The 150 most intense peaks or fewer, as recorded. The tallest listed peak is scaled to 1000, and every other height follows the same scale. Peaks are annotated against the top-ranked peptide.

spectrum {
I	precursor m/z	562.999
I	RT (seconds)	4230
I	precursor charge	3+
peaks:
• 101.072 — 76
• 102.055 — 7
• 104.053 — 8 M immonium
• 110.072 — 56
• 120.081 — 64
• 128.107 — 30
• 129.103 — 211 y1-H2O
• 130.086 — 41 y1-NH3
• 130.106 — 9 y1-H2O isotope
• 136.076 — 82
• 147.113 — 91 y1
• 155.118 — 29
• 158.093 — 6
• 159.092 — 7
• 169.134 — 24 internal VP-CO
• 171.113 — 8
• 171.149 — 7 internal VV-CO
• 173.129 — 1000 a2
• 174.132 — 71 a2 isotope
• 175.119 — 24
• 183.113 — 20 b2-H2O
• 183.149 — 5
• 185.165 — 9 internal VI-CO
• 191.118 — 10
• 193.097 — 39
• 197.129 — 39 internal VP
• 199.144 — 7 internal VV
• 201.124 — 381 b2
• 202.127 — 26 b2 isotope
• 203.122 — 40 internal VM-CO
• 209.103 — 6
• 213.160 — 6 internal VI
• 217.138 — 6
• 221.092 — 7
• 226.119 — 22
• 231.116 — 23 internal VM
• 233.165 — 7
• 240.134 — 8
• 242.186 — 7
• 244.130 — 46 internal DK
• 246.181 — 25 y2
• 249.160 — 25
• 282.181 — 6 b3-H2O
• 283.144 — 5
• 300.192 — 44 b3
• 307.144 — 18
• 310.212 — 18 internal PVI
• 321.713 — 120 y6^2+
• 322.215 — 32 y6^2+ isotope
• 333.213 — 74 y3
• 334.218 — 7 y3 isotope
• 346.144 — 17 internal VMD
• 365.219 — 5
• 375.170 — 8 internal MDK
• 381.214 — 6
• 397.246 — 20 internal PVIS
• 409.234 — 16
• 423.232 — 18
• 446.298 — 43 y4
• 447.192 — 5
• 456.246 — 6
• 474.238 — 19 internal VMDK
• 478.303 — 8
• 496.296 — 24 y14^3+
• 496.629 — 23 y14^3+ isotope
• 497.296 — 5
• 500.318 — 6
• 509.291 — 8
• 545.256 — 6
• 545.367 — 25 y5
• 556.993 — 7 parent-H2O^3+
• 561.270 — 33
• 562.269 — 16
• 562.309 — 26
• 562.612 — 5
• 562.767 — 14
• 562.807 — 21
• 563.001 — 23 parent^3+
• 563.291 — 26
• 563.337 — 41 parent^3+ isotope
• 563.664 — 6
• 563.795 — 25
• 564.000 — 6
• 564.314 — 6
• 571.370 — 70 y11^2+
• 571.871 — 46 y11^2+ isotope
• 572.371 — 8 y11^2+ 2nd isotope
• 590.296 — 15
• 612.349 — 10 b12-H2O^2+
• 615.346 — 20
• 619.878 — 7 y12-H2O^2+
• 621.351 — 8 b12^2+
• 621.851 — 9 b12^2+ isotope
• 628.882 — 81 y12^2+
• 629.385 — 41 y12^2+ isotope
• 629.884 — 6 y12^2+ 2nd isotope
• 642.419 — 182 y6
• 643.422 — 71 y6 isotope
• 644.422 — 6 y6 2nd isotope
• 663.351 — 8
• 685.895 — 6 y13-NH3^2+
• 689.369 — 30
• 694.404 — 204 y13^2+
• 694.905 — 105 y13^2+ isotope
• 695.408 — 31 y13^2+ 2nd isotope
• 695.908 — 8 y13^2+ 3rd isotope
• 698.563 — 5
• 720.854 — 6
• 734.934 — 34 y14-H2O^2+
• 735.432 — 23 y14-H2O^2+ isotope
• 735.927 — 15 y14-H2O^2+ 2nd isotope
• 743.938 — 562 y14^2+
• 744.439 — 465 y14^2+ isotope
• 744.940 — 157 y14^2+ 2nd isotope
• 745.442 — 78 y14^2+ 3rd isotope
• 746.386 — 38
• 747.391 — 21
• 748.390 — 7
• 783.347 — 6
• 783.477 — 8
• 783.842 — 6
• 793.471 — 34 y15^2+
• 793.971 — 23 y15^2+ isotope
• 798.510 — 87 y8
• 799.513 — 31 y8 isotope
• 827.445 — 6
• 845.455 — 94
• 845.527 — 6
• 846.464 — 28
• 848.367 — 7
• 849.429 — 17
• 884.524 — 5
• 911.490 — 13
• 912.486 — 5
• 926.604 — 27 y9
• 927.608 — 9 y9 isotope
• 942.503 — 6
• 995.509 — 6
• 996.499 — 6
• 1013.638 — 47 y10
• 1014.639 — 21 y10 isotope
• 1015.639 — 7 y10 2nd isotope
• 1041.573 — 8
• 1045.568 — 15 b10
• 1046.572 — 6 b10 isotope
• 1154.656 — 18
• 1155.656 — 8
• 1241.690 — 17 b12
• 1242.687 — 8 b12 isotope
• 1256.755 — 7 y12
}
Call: TVVMDKSKGVPVISVK, probability 99%
Mods: none; Elemental formula: C75H135N19O22S; Calculated monoisotopic mass: 1685.9750 Da; Explained intensity: 81%; Bond coverage: 14 of 15; From protein: Scaffold attachment factor B1 (SAFB, Q15424); Species: Homo sapiens; Order not fixed by the main ion series: G9-V10

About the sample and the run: The sample material stems from Homo sapiens. Sample conditions: strain: K562; material: nuclear fraction; extract: total protein; method: nanoLC-MS/MS Q Exactive Plus, data-dependent. Proteolytic enzyme: trypsin. Fragmentation method: HCD.